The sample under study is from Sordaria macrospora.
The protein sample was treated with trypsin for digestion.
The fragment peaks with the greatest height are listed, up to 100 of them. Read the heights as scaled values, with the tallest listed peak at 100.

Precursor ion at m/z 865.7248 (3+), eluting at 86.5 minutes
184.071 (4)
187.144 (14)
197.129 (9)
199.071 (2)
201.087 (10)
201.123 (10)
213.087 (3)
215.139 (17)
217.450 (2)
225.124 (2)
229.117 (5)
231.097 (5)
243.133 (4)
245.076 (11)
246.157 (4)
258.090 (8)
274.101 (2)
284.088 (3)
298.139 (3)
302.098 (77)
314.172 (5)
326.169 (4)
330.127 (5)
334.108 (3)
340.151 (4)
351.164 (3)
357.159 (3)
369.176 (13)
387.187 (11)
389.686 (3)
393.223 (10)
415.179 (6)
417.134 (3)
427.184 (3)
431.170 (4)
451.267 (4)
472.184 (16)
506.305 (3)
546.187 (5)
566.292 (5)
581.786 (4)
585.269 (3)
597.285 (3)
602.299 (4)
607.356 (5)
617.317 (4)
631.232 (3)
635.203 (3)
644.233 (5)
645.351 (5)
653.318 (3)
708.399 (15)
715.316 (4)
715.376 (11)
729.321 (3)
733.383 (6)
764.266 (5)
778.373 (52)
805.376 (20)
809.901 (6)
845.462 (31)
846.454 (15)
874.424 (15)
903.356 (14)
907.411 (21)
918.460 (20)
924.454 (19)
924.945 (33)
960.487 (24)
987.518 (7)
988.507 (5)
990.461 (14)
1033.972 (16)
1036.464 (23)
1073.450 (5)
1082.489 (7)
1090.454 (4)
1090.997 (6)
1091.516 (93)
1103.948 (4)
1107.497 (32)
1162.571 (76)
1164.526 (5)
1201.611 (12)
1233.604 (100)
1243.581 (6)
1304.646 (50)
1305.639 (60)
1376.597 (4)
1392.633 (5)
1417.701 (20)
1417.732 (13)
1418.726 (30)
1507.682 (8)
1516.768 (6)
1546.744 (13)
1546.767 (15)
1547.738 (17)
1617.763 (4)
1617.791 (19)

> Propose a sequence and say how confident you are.
GDEIDSMTEAELAAAMDHTTIFAR
Conf.: 0.99

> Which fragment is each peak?
187.144 -> internal-TI-CO; 197.129 -> internal-TI-H2O; 201.087 -> internal-EA; 201.123 -> internal-ID-CO; 213.087 -> internal-TE-H2O; 215.139 -> internal-TI; 225.124 -> internal-EI-H2O; 229.117 -> internal-ID; 231.097 -> internal-TE; 243.133 -> internal-EI; 245.076 -> internal-DE; 246.157 -> y2; 274.101 -> a3; 284.088 -> b3-H2O; 302.098 -> b3; 314.172 -> internal-AEL; 330.127 -> internal-EAE; 334.108 -> internal-DSM; 387.187 -> a4; 393.223 -> y3; 415.179 -> b4; 506.305 -> y4; 581.786 -> y10²⁺; 607.356 -> y5; 617.317 -> y11²⁺; 708.399 -> y6; 845.462 -> y7; 924.454 -> y17²⁺; 960.487 -> y8; 1082.489 -> y20-NH3²⁺; 1090.997 -> y20²⁺; 1091.516 -> y9; 1162.571 -> y10; 1233.604 -> y11; 1304.646 -> y12; 1305.639 -> y12 iso1; 1417.732 -> y13; 1546.767 -> y14; 1617.791 -> y15

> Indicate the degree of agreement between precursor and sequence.
Referenced to the computed m/z of 865.7282, the error is -4.0 ppm.

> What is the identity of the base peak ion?
m/z 1233.604 is identified as y11, representing the last 11 residues (AAMDHTTIFAR), charge 1+.

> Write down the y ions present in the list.
y2, y3, y4, y5, y6, y7, y8, y9, y10, y11, y12, y13, y14, y15, y17 and y20.